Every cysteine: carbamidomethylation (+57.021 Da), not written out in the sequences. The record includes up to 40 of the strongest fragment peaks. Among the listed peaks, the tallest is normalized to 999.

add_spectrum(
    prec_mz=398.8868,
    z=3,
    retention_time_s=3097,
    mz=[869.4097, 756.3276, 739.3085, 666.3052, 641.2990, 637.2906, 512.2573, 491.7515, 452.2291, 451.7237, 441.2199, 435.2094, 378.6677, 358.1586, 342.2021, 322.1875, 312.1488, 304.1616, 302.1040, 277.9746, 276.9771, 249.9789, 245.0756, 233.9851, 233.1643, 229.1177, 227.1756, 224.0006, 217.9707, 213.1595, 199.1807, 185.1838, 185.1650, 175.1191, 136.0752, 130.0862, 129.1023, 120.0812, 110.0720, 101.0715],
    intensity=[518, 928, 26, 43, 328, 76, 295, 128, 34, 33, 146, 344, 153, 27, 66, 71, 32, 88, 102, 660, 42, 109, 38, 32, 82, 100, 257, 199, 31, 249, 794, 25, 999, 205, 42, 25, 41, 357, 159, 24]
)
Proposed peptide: VIILDEAHER [85%]; VIIIDEAHER [10%]
The I/L forms fit the peaks equally well.
Calculated monoisotopic mass: 1193.6404 Da
Precursor mass error: -1.6 ppm
Intensity explained: 74%
Residues whose order the peaks leave open: V1-I2
Peak annotations, taking the likeliest candidate: 185.1650 -> a2 | 756.3276 -> y6 | 199.1807 -> internal-II-CO | 869.4097 -> y7 | 435.2094 -> y7^2+ | 641.2990 -> y5 | 512.2573 -> y4 | 227.1756 -> internal-II | 213.1595 -> b2 | 175.1191 -> y1 | 110.0720 -> imm H | 378.6677 -> y6^2+ | 441.2199 -> y3 | 491.7515 -> y8^2+ | 229.1177 -> internal-LD | 304.1616 -> y2 | 342.2021 -> internal-ILD | 245.0756 -> internal-DE | 312.1488 -> y5-H2O^2+ | 358.1586 -> internal-LDE

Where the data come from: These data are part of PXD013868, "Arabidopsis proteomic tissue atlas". The sample was obtained from Arabidopsis thaliana. The sample: strain: Columbia-0; genotype: wild type. Proteolytic enzyme: trypsin. For these measurements the instrument was Q Exactive HF and fragmentation was done by HCD.